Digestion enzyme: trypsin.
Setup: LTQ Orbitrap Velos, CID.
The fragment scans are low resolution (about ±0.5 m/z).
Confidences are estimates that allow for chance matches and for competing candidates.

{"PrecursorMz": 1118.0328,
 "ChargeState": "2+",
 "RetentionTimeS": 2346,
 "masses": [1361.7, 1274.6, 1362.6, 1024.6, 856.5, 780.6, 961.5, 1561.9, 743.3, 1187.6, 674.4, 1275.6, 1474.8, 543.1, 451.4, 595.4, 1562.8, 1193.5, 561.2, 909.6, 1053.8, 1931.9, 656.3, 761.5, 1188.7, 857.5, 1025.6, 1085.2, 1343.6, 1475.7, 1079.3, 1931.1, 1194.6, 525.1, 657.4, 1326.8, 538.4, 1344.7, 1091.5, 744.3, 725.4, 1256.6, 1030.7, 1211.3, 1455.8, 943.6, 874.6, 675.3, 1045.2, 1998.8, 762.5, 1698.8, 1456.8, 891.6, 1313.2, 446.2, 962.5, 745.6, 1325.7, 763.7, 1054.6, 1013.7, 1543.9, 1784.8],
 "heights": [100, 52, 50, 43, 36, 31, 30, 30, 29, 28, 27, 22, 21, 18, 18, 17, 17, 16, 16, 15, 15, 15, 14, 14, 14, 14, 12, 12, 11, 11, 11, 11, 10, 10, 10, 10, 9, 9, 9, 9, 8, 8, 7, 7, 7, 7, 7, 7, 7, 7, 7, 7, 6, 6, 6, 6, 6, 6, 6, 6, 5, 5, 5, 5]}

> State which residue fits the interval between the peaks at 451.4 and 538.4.
The spacing comes out at 87.0. That corresponds to serine (S), residue mass 87.0.

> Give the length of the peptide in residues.
18 residues in total.

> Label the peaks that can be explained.
451.4: y1 +K(+304.21), 538.4: y2 +S, 595.4: y3 +G, 780.6: y5 +GQ, 909.6: y6 +E, 1024.6: y7 +D, 1187.6: y8 +Y, 1274.6: y9 +S, 1361.7: y10 +S, 1474.8: y11 +L, 1561.9: y12 +S, 1053.8: y17++, 446.2: b4, 561.2: b5 +D, 674.4: b6 +L, 761.5: b7 +S, 874.6: b8 +L, 961.5: b9 +S, 1326.8: b12 +SYD, 1455.8: b13 +E, 1784.8: b17, 891.6: y6-H2O, 1256.6: y9-H2O, 1343.6: y10-H2O, 1543.9: y12-H2O, 543.1: b5-H2O, 656.3: b6-H2O, 743.3: b7-H2O, 856.5: b8-H2O, 943.6: b9-H2O, 1030.7: b10-H2O, 1193.5: b11-H2O, 675.3: b6 isotope, 962.5: b9 isotope, 1025.6: y7 isotope, 1188.7: y8 isotope, 1275.6: y9 isotope, 1344.7: y10-H2O isotope, 1362.6: y10 isotope, 1475.7: y11 isotope, 1562.8: y12 isotope

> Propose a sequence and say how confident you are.
(+42.01)-STNTDLSLSSYDEGQGSK(+304.21)
Certainty: confident

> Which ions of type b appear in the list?
b4, b5, b6, b7, b8, b9, b12, b13 and b17.